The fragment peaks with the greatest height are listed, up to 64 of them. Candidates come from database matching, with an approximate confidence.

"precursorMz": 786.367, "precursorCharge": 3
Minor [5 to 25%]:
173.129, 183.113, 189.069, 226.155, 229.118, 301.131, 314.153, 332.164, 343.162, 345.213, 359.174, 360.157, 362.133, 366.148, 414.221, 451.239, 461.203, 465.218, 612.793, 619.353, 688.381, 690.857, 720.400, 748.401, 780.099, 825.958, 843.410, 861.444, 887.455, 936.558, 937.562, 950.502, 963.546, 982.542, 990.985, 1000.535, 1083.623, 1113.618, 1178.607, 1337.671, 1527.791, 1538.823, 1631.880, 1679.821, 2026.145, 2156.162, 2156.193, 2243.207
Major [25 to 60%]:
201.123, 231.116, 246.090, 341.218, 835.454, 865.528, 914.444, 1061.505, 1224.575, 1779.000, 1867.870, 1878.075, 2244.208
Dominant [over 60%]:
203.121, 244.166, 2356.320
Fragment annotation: 843.410 is y8, 914.444 is y9, 1061.505 is y10, 1224.575 is y11, 612.793 is y11++, 1337.671 is y12, 1679.821 is y15, 1867.870 is y17, 990.985 is y18++, 189.069 is b2, 246.090 is b3, 341.218 is int NLL, 343.162 is int DNL, 359.174 is int GMLG
Likeliest peptide: GMGMLGMDNLLYFASNHTSAAR, 90%
Calculated mass: 2356.0762 Da
Intensity explained: 24%
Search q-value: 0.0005
Taxon: Nematostella vectensis
Observed mass: 2356.079 Da

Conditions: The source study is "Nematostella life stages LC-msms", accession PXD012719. The analysed material came from Nematostella vectensis. Cleavage enzyme: trypsin. Instrument used: Q Exactive. Fragments with a clear isotope pattern were recalculated as singly charged ions.